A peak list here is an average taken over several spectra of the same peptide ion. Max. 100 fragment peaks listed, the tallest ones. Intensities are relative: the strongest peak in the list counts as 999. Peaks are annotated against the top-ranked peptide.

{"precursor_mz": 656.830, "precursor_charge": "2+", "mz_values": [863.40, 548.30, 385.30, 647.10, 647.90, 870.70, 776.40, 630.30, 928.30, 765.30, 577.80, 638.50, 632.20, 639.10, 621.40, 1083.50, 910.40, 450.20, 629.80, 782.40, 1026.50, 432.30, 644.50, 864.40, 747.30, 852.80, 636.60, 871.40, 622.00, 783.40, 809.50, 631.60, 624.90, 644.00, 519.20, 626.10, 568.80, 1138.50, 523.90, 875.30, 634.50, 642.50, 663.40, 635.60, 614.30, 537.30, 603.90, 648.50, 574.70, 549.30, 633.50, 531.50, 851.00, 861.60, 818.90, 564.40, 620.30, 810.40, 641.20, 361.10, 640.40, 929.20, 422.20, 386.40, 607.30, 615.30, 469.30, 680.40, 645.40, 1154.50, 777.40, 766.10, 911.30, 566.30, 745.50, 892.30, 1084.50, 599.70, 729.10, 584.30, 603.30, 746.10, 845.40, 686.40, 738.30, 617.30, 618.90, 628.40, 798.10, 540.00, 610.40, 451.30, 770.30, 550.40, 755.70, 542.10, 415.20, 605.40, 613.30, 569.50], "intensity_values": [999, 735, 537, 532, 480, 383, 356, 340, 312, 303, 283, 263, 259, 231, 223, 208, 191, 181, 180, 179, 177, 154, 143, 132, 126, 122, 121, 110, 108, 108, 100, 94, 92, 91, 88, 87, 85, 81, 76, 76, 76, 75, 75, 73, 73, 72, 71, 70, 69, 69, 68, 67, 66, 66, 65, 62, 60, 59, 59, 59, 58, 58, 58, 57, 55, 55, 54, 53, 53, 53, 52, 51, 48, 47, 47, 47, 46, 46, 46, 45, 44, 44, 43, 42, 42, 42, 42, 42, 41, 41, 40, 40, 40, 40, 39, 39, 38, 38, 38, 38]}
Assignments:
m/z 385.30: y3
m/z 548.30: y4
m/z 663.40: y5
m/z 776.40: y6
m/z 863.40: y7
m/z 1026.50: y8
m/z 1083.50: y9
m/z 1154.50: y10
m/z 577.80: y10++
m/z 621.40: y11++
m/z 450.20: b5
m/z 537.30: b6
m/z 765.30: b8
m/z 928.30: b9
m/z 1138.50: b11
m/z 845.40: y7-H2O
m/z 568.80: y10-H2O++
m/z 519.20: b6-H2O
m/z 632.20: b7-H2O
m/z 747.30: b8-H2O
m/z 910.40: b9-H2O
m/z 422.20: a5
m/z 432.30: y7++ or b5-H2O
m/z 386.40: y3 13C
m/z 451.30: b5 13C
m/z 549.30: y4 13C
m/z 777.40: y6 13C
m/z 864.40: y7 13C
m/z 911.30: b9-H2O 13C
m/z 929.20: b9 13C
m/z 1084.50: y9 13C
Putative IDs:
1. ASAGYSLDYPIR (0.99)
Mods: none; Chemical formula: C59H89N15O19; Share of listed intensity explained: 49%; Backbone bonds with an ion: 10 of 11; Protein: Actin-related protein 3 (act2, P32390); Species: Schizosaccharomyces pombe

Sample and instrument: Sample source (organism): Schizosaccharomyces pombe. The spectra were recorded with CID fragmentation. MS2 resolution: low (0.5 m/z tolerance).